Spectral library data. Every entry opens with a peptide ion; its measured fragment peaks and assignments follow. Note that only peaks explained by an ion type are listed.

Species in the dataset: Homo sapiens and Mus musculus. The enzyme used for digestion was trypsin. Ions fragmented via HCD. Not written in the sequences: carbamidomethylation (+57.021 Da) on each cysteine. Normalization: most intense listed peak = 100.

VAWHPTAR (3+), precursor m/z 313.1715
110.0713 68 immonium H
143.1183 14 a2
159.0907 6 immonium W
171.1127 11 b2
175.1196 13 y1
222.6326 7 y4++
282.1593 8 y5-H2O++
291.1612 32 y5++
324.1447 12 int WH
395.1826 19 int AWH
419.7176 9 y7++
444.2554 100 y4
581.3142 22 y5
Confidence: 99%

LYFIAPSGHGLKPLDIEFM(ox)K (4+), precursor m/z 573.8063
110.0713 9 immonium H
120.0807 100 immonium F
129.1022 28 y1-H2O
130.0861 8 y1-NH3
136.0756 94 immonium Y
147.1126 21 y1
157.1331 8 int IA-CO
183.1491 16 int PL-CO
185.1287 6 int IA
211.1447 7 int PL
230.1503 6 y2-CH4SO
233.1648 43 int FI-CO
249.1597 64 a2
261.1594 24 int FI
277.1551 21 b2
283.1446 14 int YF-CO
294.1475 6 y2
311.1390 9 int YF
441.2158 5 y3
504.7586 5 y8++
549.2811 5 int PSGHGL
562.2949 16 y15+++
585.9728 11 y16+++
683.3414 5 y5
762.4145 5 y14-CH4SO++
794.4180 8 y14++
798.3619 7 y6
810.9403 20 y15-CH4SO++
842.9398 31 y15++
846.4633 19 y16-CH4SO++
878.4602 27 y16++
935.0039 6 y17++
1008.5140 15 y8
Confidence: 99%

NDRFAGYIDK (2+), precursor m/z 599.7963
120.0808 5 immonium F
129.1019 52 y1-H2O
130.0861 37 y1-NH3
136.0755 28 immonium Y
147.1126 65 y1
229.1192 4 int ID
244.1299 13 y2-H2O
245.1140 6 y2-NH3
262.1394 75 y2
375.2246 12 y3
386.1810 5 b3
412.6888 3 b7++
485.2621 9 y8++
542.7738 3 y9++
576.2902 4 a5
590.7908 14 p-H2O++
591.2850 21 p-NH3++
595.3091 8 y5
604.2839 8 b5
661.3025 25 b6
666.3466 5 y6
796.3727 22 a7
807.3474 6 b7-NH3
813.4101 7 y7
824.3682 100 b7
909.4553 50 a8
937.4515 55 b8
1035.4603 3 b9-NH3
1052.4783 71 b9
Confidence: 99%

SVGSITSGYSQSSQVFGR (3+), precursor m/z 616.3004
120.0807 21 immonium F
136.0756 54 immonium Y
159.1126 100 a2
173.1285 7 int SI-CO
175.1191 13 y1
187.1077 37 b2
201.1220 8 int SI
216.0974 17 int SQ
232.1405 18 y2
240.1347 12 int GSI-H2O
244.1299 9 b3
258.1449 6 int GSI
313.1509 9 b4-H2O
331.1618 6 b4
379.2085 41 y3
478.2779 31 y4
606.3392 24 y5
671.3351 9 b8-H2O
693.3693 38 y6
750.3662 9 y14-NH3++
780.3997 72 y7
891.4379 8 y8-NH3
908.4605 19 y8
921.4236 15 b10-H2O
977.4766 6 y9-H2O
978.4667 9 y9-NH3
995.4891 31 y9
1158.5540 8 y10
1215.5880 14 y11
1302.6041 12 y12
1403.6672 8 y13
Confidence: 99%

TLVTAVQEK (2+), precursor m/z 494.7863
129.1022 27 y1-H2O
130.0861 8 y1-NH3
147.1127 13 y1
187.1439 100 a2
197.1279 5 b2-H2O
215.1388 46 b2
254.1514 4 int VTA-H2O
258.1443 4 y2-H2O
272.1624 3 int VTA
276.1549 5 y2
386.2067 5 y3-H2O
387.1899 6 y3-NH3
404.2156 6 y3
503.2795 6 y4
574.3201 11 y5
675.3667 37 y6
756.4211 3 y7-H2O
774.4355 48 y7
Confidence: 99%